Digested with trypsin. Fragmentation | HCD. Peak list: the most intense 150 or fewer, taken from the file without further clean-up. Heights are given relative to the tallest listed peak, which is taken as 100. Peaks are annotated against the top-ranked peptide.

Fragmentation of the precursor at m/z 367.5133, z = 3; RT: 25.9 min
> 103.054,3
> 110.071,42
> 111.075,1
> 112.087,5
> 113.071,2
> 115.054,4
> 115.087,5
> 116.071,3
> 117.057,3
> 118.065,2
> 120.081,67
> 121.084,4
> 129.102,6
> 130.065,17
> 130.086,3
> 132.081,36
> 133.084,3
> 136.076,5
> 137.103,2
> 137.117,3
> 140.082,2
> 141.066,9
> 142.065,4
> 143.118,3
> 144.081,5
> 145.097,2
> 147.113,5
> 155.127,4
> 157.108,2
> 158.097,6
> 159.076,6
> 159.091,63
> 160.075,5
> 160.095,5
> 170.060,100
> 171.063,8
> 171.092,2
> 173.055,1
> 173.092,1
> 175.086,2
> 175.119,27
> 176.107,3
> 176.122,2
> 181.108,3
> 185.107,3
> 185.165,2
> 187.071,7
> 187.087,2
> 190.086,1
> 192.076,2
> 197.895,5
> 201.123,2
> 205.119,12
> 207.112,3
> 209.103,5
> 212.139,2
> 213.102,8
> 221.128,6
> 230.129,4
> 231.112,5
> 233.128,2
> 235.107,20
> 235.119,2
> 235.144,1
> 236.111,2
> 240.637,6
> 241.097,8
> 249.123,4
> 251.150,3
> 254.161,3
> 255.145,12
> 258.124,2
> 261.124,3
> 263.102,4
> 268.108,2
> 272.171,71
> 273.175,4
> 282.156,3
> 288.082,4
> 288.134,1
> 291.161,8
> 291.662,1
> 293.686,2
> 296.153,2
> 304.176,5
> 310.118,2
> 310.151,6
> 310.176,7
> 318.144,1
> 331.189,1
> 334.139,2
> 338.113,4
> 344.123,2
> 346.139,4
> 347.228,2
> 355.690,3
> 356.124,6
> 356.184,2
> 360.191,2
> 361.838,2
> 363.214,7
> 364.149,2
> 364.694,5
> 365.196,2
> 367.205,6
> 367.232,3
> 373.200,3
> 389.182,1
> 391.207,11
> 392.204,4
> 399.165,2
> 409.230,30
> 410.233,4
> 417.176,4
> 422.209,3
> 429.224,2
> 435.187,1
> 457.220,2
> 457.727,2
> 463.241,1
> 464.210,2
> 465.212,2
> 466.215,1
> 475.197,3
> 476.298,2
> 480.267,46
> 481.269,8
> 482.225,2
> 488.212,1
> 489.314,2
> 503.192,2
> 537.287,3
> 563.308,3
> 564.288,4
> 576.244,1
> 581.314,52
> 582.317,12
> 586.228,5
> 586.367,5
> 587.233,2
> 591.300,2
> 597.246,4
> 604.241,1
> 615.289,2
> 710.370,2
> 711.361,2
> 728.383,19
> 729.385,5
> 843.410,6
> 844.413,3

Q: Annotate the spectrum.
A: y2 at 272.171, imm. F at 120.081, imm. W at 159.091, y5 at 581.314, y4 at 480.267, imm. H at 110.071, y3 at 409.230, y1 at 175.119, int DF-28 at 235.107, y6 at 728.383, y2-17 at 255.145, y3^2 at 205.119, y5 M+1 at 582.317, y5^2 at 291.161, y4 M+1 at 481.269, int AD at 187.071, int AD-28 at 159.076, int FT-28 at 221.128, int TAH at 310.151, y7 at 843.410, y4^2 at 240.637, y6^2 at 364.694, int AH at 209.103, y6 M+1 at 729.385, int FT-18 at 231.112, imm. R-17 at 112.087, imm. W M+1 at 160.095, int DFT-18 at 346.139, y2 M+1 at 273.175, y3 M+1 at 410.233, y3-17 at 392.204, imm. F M+1 at 121.084, y5-17 at 564.288, int DF at 263.102, a2 at 230.129, int FT at 249.123, y5-18^2 at 282.156, int AH-28 at 181.108, y7 M+1 at 844.413, y7^2 at 422.209, y2-18 at 254.161, y5-18 at 563.308, y6-18^2 at 355.690, int ADF at 334.139, y1-18 at 157.108, int HP at 235.119, int TA-28 at 145.097, p-17^3 at 361.838, y6-17^2 at 356.184, y8^2 at 457.727, int DFT at 364.149, y6-18 at 710.370, b2 at 258.124, int DF-28 M+1 at 236.111, y6-17 at 711.361, y6^2 M+1 at 365.196, y1 M+1 at 176.122, int FTAH at 457.220, int TA at 173.092, y4-17 at 463.241, imm. H M+1 at 111.075, y5^2 M+1 at 291.662, int ADFT at 435.187

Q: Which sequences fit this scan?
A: WADFTAHPR, probability 99%

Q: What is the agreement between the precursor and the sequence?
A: Expected m/z 367.5139; deviation -1.7 ppm.

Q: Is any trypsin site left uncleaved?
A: None were missed.

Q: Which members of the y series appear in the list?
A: y1, y2, y3, y4, y5, y6, y7 and y8.